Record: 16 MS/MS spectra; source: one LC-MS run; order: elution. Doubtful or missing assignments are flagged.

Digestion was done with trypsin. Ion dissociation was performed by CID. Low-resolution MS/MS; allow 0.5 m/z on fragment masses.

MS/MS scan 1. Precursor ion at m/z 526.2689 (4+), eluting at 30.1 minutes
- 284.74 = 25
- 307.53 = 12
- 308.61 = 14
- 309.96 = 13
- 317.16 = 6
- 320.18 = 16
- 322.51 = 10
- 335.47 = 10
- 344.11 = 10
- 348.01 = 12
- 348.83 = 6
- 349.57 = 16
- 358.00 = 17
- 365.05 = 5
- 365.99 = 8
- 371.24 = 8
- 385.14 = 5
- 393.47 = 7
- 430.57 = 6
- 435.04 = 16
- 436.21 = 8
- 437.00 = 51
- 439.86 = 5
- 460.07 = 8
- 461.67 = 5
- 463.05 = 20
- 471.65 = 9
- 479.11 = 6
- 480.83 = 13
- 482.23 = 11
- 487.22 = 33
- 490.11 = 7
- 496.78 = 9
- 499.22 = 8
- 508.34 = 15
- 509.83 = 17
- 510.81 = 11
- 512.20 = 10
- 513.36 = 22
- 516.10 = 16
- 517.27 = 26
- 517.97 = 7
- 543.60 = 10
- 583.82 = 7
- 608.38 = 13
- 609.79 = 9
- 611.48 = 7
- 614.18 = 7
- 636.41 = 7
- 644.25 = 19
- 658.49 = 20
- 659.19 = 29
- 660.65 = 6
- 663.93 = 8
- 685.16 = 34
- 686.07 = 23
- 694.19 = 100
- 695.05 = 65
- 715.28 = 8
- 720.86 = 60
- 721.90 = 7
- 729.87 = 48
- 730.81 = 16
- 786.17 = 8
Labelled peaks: {"b3": 385.14, "y13^3": 487.22, "b4": 513.36, "y4": 517.27, "y10^2": 608.38, "b5": 644.25, "b12^2 or y12^2": 694.19, "y13^2": 729.87}
Likeliest peptide: IRDQMAATEQDKTPLQQ(deam)K (0.45); else IRDQMAATEQDKTPLQ(deam)QK (0.30); else IRDQMAATEQ(deam)DKTPLQQK (0.20)
The doubt is over which residue is modified.

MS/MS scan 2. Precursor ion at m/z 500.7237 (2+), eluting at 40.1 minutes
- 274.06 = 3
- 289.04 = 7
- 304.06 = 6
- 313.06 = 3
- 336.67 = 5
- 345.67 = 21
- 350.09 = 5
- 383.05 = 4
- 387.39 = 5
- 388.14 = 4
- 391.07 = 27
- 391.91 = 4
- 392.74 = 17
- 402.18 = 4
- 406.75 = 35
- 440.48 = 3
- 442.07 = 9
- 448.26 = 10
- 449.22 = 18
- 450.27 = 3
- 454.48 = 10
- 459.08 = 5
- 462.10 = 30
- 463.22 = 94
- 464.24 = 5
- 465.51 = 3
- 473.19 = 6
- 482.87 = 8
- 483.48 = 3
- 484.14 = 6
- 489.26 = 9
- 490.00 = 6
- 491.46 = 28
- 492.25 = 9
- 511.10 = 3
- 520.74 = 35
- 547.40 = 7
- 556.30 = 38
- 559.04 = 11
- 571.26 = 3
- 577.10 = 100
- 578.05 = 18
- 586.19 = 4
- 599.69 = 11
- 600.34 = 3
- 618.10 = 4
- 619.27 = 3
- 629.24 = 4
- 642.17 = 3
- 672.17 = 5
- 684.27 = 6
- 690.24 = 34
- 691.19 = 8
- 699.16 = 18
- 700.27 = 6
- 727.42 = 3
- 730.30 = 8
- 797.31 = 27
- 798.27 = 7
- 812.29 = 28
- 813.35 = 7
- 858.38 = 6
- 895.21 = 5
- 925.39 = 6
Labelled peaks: {"y3": 383.05, "y5": 511.10, "b6": 547.40, "b7-H2O": 600.34, "y6": 642.17}
Likeliest peptide: ALSSMGANYS (0.70); else other (0.30)

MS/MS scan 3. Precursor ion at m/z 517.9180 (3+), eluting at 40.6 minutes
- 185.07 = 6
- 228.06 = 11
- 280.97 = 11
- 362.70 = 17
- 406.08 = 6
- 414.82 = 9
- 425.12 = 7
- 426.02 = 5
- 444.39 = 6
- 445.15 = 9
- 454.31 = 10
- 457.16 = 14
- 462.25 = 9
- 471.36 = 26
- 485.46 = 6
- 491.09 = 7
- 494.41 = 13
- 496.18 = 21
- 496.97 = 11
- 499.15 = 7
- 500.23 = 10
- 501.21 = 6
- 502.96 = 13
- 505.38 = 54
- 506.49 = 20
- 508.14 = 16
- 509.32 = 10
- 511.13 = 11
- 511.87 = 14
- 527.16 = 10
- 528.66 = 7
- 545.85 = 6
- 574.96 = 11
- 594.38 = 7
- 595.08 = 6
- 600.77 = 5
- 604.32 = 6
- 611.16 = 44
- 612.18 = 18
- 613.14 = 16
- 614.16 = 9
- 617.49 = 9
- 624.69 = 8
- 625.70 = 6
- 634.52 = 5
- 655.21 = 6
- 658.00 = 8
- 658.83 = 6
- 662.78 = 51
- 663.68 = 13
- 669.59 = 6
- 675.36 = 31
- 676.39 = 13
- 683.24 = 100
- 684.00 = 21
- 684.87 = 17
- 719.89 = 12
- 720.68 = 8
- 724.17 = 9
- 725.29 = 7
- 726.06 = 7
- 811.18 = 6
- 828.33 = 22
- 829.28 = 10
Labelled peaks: {"b2": 228.06, "y6^2": 362.70, "b7^2": 414.82, "y3": 425.12, "b8-H2O^2": 462.25, "b8^2": 471.36, "y4": 496.18, "precursor-H2O^3": 511.87, "b9^2": 528.66, "y5": 611.16, "y5 isotope": 612.18, "y11^2": 662.78, "y12^2": 719.89, "y6": 724.17, "b7": 828.33, "b7 isotope": 829.28}
Likeliest peptide: LNVKN(deam)EELDAM(ox)MK (0.50); else LNVKN(deam)EELDAMM(ox)K (0.45)
The doubt is over which residue is modified.

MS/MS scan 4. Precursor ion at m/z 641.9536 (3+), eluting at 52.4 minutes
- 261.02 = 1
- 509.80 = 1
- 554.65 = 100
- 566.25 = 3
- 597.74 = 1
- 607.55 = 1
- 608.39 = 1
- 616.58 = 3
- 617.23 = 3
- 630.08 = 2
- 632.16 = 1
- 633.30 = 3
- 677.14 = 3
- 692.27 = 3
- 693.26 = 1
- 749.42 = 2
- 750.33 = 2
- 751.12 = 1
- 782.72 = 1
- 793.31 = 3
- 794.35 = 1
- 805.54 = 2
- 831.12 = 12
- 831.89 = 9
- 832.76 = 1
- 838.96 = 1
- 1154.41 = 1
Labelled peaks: {"b9^2": 566.25, "b10^2": 617.23, "a5": 630.08, "y6": 692.27, "y6 isotope": 693.26, "y7": 793.31, "y7 isotope": 794.35}
Likeliest peptide: HN(deam)NC(cam)MAEC(cam)LTPTIYAK (0.15); else HNN(deam)C(cam)MAEC(cam)LTPTIYAK (0.15); else other (0.70)
The doubt is over which residue is modified.

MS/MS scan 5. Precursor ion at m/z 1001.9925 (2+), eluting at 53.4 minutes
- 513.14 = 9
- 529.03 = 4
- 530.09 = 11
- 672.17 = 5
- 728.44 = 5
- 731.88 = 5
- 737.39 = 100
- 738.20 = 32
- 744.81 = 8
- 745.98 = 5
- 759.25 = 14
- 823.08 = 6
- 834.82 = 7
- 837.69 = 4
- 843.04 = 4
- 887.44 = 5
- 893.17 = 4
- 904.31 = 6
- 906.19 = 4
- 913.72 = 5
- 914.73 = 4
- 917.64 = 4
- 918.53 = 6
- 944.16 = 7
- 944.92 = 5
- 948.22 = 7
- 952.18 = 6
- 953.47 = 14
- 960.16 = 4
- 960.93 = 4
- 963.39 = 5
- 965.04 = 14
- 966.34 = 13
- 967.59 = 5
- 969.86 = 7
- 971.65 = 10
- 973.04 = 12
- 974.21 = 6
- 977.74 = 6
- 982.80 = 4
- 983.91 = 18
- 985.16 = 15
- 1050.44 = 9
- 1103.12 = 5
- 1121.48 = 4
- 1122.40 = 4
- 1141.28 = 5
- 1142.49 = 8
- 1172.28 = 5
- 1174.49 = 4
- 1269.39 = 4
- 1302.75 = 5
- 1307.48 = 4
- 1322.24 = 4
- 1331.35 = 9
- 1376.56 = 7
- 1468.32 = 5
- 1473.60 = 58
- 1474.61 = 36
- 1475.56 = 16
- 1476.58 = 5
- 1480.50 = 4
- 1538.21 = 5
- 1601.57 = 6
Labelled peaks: {"b6-NH3": 513.14, "b6": 530.09, "y6": 672.17, "y14^2": 737.39, "y7": 759.25, "y8": 887.44, "b11": 953.47, "y9": 1050.44, "y10": 1121.48, "b14": 1331.35, "y13": 1376.56, "y14": 1473.60, "y14 isotope": 1474.61}
Likeliest peptide: NTN(deam)AGAPPGTAYQSPLSLSR (0.70); else N(deam)TNAGAPPGTAYQSPLSLSR (0.10); else other (0.20)
The doubt is over which residue is modified.

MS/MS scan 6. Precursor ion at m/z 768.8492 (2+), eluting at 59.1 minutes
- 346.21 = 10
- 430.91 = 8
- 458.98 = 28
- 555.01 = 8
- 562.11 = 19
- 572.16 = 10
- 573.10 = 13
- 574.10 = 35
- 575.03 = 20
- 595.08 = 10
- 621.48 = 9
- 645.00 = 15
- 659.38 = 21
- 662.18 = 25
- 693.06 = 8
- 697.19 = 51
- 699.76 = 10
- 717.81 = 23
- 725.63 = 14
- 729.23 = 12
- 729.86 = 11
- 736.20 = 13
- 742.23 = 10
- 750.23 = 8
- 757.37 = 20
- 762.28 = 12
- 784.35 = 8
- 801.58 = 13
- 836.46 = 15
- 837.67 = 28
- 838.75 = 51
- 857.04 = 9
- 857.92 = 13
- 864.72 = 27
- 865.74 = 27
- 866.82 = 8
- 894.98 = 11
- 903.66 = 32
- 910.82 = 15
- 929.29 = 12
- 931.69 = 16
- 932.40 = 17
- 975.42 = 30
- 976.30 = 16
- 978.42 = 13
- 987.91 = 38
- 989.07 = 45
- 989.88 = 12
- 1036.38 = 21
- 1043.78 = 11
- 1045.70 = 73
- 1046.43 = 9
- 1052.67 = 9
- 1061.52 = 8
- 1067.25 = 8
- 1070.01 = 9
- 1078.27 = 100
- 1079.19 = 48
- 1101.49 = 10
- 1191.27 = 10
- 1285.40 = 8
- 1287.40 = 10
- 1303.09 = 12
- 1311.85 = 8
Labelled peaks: {"b3": 346.21, "b4": 458.98, "b5": 562.11, "b6": 659.38, "y6": 662.18, "y9": 975.42, "y9 isotope": 976.30, "y10": 1078.27, "y10 isotope": 1079.19, "y11": 1191.27}
Likeliest peptide: DVMICPDTSLEDAK (0.70); else other (0.30)

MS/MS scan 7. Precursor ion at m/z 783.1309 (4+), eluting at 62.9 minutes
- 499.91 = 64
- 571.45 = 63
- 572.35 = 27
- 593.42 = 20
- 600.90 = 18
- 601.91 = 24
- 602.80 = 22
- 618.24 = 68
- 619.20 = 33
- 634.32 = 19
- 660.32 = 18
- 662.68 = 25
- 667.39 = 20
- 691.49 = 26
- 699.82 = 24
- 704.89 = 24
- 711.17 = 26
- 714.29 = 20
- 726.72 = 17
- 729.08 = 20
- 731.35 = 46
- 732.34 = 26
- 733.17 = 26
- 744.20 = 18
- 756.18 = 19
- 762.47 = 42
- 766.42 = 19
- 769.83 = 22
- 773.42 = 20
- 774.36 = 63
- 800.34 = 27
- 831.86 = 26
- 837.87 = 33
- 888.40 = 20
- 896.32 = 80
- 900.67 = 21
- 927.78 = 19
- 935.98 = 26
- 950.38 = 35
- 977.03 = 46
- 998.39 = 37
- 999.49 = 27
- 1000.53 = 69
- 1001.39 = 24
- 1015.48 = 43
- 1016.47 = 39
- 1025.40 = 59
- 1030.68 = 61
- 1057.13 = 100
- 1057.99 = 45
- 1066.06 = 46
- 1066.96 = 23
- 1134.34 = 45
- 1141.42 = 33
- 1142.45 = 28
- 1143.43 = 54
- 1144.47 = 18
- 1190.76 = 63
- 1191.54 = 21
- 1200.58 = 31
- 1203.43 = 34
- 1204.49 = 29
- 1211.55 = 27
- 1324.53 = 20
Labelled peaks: {"b5 or y9^2": 499.91, "y5": 618.24, "y5 isotope": 619.20, "b19^3": 711.17, "y6-NH3": 714.29, "y6": 731.35, "y6 isotope": 732.34, "b23^3": 837.87, "y24^3": 896.32, "y16^2": 927.78, "y26^3": 977.03, "y9": 998.39, "y9 isotope": 999.49, "y27^3 or b18-H2O^2": 1000.53, "b19^2": 1066.06, "b21^2": 1143.43, "y21^2": 1200.58}
Likeliest peptide: EANQGTEDTKAEDDEERVLPGILNDTLR selected as M+1 (0.60); else other (0.40)

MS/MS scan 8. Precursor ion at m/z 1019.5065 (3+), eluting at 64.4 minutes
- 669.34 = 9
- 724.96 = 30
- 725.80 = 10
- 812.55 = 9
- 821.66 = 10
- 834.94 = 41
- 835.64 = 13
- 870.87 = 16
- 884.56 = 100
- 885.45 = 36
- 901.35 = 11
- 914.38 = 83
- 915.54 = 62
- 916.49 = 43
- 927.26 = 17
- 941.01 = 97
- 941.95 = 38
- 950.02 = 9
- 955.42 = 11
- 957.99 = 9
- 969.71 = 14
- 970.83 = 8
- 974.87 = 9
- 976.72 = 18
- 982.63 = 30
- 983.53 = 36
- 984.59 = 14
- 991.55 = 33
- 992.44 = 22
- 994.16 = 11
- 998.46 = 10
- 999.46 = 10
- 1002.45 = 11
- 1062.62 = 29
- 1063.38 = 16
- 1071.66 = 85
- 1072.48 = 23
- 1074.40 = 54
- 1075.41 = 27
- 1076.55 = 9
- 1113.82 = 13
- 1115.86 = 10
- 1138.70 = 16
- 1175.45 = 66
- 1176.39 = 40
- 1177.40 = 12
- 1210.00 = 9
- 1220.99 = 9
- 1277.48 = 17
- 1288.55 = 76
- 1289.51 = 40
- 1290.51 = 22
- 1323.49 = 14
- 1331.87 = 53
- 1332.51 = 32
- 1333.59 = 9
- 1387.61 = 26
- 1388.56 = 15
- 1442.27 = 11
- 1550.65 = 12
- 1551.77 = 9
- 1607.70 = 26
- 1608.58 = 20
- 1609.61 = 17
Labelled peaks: {"b12^2": 724.96, "b14^2": 834.94, "b15^2": 884.56, "y9": 914.38, "y9 isotope": 915.54, "b16^2": 941.01, "b8": 955.42, "b17^2": 991.55, "y18^2": 994.16, "b18-H2O^2": 1062.62, "b18^2": 1071.66, "y10": 1074.40, "y10 isotope": 1075.41, "y11": 1175.45, "y11 isotope": 1176.39, "y21^2": 1210.00, "b21^2": 1220.99, "b22^2": 1277.48, "y12": 1288.55, "y12 isotope": 1289.51, "y23^2": 1331.87, "y13": 1387.61, "y13 isotope": 1388.56, "y14": 1550.65, "y14 isotope": 1551.77, "y15": 1607.70, "y15 isotope": 1608.58}
Likeliest peptide: KAGHPFMWNEHLGYVLTC(cam)PSNLGTGLR selected as M+1 (0.90)
PTMs: carbamidomethylation on C18; Elemental formula: C137H207N39O37S2

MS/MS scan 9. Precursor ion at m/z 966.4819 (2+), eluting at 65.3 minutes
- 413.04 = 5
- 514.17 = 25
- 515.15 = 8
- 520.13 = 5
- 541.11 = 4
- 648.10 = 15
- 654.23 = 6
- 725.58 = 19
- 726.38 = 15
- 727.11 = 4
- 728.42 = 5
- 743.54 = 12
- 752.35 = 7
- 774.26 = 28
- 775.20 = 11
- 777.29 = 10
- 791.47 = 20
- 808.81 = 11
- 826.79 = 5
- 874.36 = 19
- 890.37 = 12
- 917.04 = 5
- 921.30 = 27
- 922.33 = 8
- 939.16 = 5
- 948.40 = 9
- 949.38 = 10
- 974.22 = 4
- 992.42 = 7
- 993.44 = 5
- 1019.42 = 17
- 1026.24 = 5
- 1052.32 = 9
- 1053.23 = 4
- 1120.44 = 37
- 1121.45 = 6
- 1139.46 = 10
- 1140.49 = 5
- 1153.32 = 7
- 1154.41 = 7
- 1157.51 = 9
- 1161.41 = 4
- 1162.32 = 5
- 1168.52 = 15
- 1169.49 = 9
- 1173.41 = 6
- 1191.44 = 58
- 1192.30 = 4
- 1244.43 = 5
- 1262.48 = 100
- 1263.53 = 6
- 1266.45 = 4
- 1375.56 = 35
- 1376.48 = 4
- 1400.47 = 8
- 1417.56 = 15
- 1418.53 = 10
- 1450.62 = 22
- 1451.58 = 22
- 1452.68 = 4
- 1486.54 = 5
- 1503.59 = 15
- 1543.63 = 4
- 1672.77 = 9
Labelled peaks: {"y4": 514.17, "y4 isotope": 515.15, "y6": 728.42, "y14^2": 791.47, "y10": 1168.52, "y10 isotope": 1169.49, "b13-NH3": 1400.47, "b13": 1417.56, "b13 isotope": 1418.53, "y13": 1450.62, "y13 isotope": 1451.58, "a14": 1486.54}
Likeliest peptide: SYVMPNAPVDETIPLER selected as M+1 (0.30); else LIYSTSLTMFPTNNNSK selected as M+1 (0.15); else other (0.55)

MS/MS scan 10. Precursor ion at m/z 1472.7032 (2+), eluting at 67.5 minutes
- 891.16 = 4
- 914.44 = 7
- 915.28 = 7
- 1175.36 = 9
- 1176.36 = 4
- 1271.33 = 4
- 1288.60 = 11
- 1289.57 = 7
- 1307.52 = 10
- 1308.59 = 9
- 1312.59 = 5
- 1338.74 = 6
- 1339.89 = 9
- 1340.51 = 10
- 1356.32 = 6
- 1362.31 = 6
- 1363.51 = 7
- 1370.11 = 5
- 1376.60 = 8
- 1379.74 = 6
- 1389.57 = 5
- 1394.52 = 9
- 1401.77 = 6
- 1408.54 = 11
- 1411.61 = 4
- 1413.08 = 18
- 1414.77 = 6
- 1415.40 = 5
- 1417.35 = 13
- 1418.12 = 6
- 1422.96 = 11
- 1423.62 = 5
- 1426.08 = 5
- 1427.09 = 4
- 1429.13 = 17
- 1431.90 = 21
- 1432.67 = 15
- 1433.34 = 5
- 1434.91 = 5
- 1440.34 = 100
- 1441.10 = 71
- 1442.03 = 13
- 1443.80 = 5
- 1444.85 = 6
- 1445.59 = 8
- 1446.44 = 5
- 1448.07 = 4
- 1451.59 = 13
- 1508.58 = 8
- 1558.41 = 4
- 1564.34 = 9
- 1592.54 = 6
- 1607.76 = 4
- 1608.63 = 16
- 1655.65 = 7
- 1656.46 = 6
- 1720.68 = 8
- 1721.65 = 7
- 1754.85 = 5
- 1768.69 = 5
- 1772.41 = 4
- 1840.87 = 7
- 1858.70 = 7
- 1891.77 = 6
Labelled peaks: {"y9": 914.44, "y11": 1175.36, "y11 isotope": 1176.36, "y12": 1288.60, "y12 isotope": 1289.57, "y23^2": 1339.89, "b12-NH3": 1376.60, "y24^2": 1408.54, "y15": 1607.76, "b14": 1655.65, "b14 isotope": 1656.46, "y16": 1720.68, "y16 isotope": 1721.65, "b15": 1768.69, "y17-NH3": 1840.87}
Likeliest peptide: AGHPFM(ox)WNEHLGYVLTC(cam)PSNLGTGLR selected as M+1 (0.40); else AGHPFM(ox)WNEHLGYVLTC(cam)PSN(deam)LGTGLR (0.05); else other (0.55)

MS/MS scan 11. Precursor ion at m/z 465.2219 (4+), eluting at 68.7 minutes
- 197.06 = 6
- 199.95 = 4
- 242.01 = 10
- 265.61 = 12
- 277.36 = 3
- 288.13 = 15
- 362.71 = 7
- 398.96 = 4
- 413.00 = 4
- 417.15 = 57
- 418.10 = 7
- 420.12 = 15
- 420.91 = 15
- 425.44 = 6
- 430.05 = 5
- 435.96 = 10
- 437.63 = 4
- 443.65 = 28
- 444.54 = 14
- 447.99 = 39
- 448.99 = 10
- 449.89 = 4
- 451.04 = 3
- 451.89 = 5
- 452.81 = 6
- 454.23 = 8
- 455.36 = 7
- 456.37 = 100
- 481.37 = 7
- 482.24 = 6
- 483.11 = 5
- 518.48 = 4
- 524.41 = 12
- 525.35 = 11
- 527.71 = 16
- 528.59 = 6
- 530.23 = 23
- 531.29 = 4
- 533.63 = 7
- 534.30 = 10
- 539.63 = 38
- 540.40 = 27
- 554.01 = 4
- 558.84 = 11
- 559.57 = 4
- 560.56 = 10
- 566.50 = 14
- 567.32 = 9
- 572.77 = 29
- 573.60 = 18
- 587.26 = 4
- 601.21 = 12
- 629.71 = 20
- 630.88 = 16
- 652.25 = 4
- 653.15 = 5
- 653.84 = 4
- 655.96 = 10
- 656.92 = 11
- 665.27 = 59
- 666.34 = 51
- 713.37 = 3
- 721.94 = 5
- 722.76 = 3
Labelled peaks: none
Likeliest peptide: no peptide assigned

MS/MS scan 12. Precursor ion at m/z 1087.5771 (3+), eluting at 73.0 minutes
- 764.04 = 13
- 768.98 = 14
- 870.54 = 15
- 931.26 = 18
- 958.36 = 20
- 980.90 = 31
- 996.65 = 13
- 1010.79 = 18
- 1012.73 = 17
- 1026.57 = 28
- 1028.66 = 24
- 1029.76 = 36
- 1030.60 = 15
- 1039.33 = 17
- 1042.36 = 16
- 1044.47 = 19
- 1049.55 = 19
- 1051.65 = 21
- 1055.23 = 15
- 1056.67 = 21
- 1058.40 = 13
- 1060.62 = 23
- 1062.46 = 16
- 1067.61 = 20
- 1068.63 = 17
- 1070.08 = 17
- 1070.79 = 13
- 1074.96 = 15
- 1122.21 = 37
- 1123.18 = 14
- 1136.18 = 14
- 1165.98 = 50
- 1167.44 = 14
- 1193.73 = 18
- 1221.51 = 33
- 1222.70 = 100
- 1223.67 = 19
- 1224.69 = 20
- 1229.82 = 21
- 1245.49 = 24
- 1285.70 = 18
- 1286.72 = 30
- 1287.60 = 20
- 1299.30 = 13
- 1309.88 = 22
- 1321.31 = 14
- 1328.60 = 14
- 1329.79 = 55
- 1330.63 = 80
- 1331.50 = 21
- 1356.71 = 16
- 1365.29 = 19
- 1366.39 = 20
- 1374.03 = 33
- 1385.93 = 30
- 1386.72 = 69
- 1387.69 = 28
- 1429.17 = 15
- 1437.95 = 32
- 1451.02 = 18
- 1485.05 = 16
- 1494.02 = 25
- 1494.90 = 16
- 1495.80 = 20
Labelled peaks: {"y15^2": 764.04, "b18^2": 1010.79, "b19^2": 1039.33, "y10": 1056.67, "y21^2": 1122.21, "y22^2": 1165.98, "y23^2": 1229.82, "y24^2": 1309.88, "b12": 1330.63, "b12 isotope": 1331.50, "y13": 1356.71, "y25^2": 1374.03, "y26^2": 1437.95}
Likeliest peptide: VSTVQQC(cam)QSPTNYLQGLN(deam)GKPIIAAPVFTK (0.60); else other (0.40)

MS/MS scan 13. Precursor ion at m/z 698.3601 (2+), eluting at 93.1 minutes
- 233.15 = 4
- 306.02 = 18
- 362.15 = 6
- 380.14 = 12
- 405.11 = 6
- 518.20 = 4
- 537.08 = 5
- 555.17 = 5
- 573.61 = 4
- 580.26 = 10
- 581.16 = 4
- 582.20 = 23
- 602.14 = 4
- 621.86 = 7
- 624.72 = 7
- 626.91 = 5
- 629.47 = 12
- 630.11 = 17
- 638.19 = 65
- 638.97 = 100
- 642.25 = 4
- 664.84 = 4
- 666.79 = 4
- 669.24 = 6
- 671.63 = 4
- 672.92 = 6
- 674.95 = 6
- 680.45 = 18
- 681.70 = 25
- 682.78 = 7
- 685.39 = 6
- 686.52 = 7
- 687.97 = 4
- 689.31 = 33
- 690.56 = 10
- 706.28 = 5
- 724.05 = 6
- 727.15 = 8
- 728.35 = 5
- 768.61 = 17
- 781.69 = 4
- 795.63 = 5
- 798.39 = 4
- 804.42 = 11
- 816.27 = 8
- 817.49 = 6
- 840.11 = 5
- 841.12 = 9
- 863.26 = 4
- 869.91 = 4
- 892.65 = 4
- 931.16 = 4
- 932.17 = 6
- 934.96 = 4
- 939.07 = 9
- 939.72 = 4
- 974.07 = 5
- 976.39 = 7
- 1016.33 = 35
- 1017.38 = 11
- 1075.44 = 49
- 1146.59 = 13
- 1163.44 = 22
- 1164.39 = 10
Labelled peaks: {"y2": 233.15, "y3-H2O": 362.15, "y3": 380.14, "b6-H2O": 537.08, "b6": 555.17, "y5": 580.26, "y5 isotope": 581.16, "b7": 669.24, "precursor-H2O^2": 689.31, "b8-H2O": 798.39, "b8": 816.27, "b10": 1016.33, "b10 isotope": 1017.38, "b11": 1163.44, "b11 isotope": 1164.39}
Likeliest peptide: EASGPINFTVFLT (0.75); else other (0.25)

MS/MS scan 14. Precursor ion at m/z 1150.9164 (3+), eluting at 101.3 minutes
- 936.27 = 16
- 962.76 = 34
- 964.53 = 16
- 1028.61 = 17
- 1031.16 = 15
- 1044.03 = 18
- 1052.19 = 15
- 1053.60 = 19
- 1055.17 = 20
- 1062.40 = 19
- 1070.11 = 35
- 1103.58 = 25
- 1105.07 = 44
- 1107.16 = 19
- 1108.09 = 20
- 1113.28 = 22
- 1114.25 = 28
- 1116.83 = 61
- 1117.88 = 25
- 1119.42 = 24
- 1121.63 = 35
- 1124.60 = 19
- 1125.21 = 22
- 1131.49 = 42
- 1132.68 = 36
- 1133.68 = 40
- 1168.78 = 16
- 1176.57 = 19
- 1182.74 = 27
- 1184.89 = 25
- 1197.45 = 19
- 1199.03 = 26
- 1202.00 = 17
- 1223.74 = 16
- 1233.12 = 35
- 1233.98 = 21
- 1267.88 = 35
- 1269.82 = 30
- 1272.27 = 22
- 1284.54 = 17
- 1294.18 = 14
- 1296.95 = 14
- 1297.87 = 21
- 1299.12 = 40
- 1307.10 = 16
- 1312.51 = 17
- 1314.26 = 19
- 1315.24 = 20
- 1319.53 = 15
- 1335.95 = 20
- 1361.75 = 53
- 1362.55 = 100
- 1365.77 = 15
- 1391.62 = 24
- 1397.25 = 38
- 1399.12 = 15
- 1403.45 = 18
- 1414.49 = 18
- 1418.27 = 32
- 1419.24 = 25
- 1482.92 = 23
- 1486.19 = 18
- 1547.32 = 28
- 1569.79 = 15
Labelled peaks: {"y10": 962.76, "y23^2": 1233.12, "y13 or b24-H2O^2": 1319.53, "y25^2": 1361.75, "y26^2": 1418.27, "y27^2": 1482.92}
Likeliest peptide: AASQQEIEQSIETLNMLMLDLEPASAAAPLHK selected as M+1 (0.55); else other (0.45)

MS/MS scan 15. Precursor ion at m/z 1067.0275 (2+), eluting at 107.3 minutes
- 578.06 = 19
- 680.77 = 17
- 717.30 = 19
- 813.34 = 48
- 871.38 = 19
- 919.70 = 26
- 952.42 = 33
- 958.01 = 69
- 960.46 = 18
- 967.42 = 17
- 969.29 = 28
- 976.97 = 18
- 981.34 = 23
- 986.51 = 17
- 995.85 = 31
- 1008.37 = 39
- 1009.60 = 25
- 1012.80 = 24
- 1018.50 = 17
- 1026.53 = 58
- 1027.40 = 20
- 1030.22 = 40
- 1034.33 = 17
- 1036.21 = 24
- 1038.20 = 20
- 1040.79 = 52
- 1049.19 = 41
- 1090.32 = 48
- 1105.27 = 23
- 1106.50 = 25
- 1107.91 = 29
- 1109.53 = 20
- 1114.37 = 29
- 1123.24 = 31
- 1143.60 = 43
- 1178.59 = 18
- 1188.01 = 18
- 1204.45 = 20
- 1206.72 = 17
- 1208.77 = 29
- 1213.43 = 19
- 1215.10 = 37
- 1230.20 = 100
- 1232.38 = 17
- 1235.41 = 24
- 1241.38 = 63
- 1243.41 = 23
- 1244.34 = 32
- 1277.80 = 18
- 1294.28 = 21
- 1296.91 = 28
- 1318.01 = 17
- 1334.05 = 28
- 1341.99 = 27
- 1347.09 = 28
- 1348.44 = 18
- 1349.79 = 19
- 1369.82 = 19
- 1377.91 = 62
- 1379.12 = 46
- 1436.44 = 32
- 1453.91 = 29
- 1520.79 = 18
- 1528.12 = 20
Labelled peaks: {"b8-H2O": 871.38, "b9": 1018.50, "y9": 1114.37, "y10": 1243.41}
Likeliest peptide: IEAFVSEIESFFNTIEEK selected as M+1 (0.35); else other (0.65)

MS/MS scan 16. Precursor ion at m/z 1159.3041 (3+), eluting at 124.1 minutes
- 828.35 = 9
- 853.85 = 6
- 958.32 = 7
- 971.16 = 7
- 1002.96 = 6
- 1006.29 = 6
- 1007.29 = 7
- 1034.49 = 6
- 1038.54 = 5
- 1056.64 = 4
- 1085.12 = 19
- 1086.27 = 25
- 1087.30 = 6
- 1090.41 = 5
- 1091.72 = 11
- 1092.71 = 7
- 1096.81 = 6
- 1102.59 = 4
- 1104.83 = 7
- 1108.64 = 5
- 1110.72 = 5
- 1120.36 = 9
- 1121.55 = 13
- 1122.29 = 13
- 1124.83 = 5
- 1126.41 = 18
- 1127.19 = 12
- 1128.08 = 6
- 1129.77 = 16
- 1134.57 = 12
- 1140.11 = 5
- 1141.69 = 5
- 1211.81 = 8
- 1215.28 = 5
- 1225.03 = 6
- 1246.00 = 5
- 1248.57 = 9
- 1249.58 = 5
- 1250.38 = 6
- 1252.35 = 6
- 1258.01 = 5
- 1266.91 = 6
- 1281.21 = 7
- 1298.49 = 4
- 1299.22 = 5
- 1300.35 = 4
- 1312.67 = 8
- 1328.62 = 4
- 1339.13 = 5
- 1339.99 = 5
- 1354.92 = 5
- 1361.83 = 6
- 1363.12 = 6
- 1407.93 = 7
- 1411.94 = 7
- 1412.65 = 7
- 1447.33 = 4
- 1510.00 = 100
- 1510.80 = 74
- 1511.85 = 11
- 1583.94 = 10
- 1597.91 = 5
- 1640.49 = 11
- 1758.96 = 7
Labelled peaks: {"y8": 828.35, "y10": 1120.36, "y11": 1248.57, "y11 isotope": 1249.58, "y12": 1361.83, "y26^2": 1510.00}
Likeliest peptide: VPLFPVFDLSYFIVSIIYLKYEPGAVELSR selected as M+1 (0.35); else other (0.65)